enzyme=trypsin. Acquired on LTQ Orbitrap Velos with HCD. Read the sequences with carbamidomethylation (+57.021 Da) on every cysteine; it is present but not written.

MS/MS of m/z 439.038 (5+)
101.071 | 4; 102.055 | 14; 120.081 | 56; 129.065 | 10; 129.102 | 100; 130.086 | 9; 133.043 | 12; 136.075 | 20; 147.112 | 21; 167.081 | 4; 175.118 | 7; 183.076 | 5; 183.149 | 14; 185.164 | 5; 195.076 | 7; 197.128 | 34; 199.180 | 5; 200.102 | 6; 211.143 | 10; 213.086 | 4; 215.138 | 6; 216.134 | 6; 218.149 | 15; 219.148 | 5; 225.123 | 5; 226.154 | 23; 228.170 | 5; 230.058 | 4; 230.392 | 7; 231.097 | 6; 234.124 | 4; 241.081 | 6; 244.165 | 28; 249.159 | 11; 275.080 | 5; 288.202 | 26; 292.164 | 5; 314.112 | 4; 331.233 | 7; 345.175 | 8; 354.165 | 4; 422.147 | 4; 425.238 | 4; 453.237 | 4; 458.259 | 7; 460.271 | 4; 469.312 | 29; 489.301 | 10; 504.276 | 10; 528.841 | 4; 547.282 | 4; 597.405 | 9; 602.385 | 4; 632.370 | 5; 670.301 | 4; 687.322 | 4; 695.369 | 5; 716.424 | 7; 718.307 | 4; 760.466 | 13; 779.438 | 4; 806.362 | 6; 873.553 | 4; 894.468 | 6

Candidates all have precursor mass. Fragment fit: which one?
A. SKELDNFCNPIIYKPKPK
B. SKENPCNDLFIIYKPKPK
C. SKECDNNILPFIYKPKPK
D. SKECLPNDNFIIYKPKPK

A.

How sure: very high, 99%
Peak labels: y(1) (147.112) | y(2) (244.165) | y(4) (469.312) | y(5) (597.405) | y(6) (760.466) | y(7) (873.553) | b(2) (216.134) | b(3) (345.175) | b(4) (458.259) | b(6) (687.322) | y(1)-H2O (129.102) | y(1)-NH3 (130.086) | y(2)-H2O (226.154) | b(6)-NH3 (670.301) | internal NFC (422.147) | imm. E (102.055) | imm. F (120.081) | imm. C(cam) (133.043) | imm. Y (136.075)